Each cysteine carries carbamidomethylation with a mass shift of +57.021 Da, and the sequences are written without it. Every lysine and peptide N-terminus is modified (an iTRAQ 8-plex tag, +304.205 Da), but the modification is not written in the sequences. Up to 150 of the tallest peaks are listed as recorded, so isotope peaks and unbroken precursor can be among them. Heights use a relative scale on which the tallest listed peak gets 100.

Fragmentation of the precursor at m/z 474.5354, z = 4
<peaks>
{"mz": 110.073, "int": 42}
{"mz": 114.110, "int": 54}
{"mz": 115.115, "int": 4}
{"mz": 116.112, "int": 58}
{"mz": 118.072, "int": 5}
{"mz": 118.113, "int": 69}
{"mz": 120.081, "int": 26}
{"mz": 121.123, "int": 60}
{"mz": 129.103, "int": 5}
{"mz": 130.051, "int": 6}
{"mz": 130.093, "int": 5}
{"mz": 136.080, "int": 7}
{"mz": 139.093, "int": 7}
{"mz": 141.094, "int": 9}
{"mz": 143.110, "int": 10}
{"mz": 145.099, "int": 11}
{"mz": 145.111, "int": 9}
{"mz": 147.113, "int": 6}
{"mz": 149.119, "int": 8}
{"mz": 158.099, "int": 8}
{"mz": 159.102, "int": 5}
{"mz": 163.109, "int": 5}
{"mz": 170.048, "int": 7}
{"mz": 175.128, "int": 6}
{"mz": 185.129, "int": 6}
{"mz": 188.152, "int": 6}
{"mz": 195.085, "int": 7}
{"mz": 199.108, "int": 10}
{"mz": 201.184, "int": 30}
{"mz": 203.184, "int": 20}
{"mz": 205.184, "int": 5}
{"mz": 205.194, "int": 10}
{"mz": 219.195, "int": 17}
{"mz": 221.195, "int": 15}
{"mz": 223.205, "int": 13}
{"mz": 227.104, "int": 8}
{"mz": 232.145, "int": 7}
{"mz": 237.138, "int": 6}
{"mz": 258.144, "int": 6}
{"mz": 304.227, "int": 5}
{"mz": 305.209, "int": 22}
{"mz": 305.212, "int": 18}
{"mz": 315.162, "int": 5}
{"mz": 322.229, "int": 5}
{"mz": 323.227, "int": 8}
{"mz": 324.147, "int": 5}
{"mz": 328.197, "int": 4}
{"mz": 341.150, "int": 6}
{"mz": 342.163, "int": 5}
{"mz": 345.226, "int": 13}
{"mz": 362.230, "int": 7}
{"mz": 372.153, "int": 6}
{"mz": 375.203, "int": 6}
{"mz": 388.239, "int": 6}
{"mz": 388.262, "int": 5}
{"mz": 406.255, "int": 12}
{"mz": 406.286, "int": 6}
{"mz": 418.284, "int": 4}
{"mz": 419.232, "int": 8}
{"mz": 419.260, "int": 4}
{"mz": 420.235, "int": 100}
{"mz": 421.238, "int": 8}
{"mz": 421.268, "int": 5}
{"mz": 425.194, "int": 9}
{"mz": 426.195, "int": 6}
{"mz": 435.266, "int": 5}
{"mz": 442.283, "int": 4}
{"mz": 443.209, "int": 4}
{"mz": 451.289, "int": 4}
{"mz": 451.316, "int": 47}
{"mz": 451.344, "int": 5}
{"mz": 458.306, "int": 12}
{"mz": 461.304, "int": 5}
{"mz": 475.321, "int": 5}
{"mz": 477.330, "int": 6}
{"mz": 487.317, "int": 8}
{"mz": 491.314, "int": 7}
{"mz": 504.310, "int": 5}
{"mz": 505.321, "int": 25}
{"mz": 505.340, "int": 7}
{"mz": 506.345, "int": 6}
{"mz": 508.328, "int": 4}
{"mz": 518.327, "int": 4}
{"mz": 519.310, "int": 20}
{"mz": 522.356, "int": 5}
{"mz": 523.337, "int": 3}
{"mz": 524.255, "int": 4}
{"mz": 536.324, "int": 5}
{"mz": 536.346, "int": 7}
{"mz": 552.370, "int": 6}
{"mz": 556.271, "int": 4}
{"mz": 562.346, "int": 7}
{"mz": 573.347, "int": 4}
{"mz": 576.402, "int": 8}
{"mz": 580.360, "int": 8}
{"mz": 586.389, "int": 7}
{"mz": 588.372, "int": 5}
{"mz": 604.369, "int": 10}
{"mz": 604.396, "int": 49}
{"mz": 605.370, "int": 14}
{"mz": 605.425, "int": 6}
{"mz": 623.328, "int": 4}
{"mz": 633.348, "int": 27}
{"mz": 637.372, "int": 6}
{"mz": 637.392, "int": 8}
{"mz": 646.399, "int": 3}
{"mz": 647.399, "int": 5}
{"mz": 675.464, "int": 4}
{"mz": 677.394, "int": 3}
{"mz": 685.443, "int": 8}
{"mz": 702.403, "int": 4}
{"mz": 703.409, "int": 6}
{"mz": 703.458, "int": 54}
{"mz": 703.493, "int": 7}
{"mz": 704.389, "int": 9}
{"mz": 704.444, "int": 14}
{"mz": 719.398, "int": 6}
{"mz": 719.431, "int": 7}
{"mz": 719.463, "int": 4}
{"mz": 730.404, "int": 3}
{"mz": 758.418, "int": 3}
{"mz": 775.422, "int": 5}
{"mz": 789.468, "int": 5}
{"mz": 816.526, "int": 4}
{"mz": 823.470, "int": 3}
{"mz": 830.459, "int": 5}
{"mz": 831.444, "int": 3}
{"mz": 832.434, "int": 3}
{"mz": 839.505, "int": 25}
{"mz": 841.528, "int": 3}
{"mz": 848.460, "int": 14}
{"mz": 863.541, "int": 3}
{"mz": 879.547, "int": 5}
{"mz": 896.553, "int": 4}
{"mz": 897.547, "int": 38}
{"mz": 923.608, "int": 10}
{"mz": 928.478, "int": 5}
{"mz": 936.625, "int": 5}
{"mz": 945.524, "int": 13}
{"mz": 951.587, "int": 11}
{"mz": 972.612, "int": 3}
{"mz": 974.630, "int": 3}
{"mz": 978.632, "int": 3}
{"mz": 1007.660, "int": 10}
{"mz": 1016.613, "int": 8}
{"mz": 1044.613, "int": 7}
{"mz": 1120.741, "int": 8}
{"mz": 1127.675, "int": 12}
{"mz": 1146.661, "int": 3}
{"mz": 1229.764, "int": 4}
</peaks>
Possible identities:
  TVVVHGFTLGEK: 99%
Formula: C73[13C]14H143N21[15N]2O23 | Calculated mass: 1894.1138 Da | Intensity explained: 39% | Cleavages seen: 9 of 11 | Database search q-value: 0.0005 | Protein match: isoleucine--tRNA ligase (IARS2, A0ABI7W322) | Residues: 677-688 | Observed mass: 1894.112 Da | Order taken from the database: H5-G6, T8-L9
Annotated peaks:
110.073,imm. H
114.110,reporter
115.115,reporter
116.112,reporter
118.113,reporter
121.123,reporter
305.212,intact tag
406.255,b1
451.316,y1
477.330,a2
487.317,b2-H2O
505.321,b2
519.310,y7-H2O++
562.346,y2-H2O
576.402,a3
580.360,y2
586.389,b3-H2O
604.396,b3
637.372,y9-H2O++
637.392,y3
675.464,a4
685.443,b4-H2O
703.458,b4
879.547,b6-H2O
897.547,b6
1016.613,a7
1044.613,b7

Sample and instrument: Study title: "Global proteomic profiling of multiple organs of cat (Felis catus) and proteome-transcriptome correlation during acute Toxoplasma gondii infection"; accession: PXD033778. The sample was obtained from Felis catus. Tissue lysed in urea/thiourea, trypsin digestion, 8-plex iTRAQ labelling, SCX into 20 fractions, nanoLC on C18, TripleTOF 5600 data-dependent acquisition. Experimental condition: time: 7 days post-infection. Digestion enzyme: trypsin. Note that the instrument was TripleTOF 5600.